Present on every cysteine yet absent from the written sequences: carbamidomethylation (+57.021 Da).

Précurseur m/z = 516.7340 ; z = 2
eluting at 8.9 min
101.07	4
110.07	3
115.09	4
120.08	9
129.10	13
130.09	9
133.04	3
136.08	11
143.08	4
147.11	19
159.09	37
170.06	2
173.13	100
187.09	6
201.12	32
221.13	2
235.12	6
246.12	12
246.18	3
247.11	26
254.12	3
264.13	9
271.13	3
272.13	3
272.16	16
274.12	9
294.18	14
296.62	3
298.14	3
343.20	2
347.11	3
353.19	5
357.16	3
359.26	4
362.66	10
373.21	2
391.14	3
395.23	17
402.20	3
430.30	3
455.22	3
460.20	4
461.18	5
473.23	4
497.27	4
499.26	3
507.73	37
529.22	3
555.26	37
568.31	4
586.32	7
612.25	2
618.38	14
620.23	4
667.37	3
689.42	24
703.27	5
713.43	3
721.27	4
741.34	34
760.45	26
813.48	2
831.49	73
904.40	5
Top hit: QYWCTFK (0.99)
Molecular formula: C49H65N11O12S | Intensity explained: 40% | Cleavages seen: 6 of 6 | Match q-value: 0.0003 | Observed mass: 1031.453 Da
Ions assigned:
| m/z | ion |
|---|---|
| 101.07 | a1+ |
| 120.08 | Imm-F |
| 129.10 | y1-H2O+ |
| 130.09 | y1-NH3+ |
| 133.04 | Imm-C(cam) |
| 136.08 | Imm-Y |
| 147.11 | y1+ |
| 159.09 | Imm-W |
| 264.13 | a2+ |
| 274.12 | b2-H2O+ |
| 294.18 | y2+ |
| 362.66 | y5-NH3++ |
| 395.23 | y3+ |
| 460.20 | b3-H2O+ |
| 461.18 | b3-NH3+ |
| 507.73 | precursor-H2O++ |
| 555.26 | y4+ |
| 620.23 | b4-H2O+ |
| 721.27 | b5-H2O+ |
| 741.34 | y5+ |
| 904.40 | y6+ |

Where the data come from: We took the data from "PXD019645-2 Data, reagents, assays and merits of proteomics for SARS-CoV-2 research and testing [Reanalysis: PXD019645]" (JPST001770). Digested with trypsin. The instrument in this experiment was Orbitrap Fusion Lumos.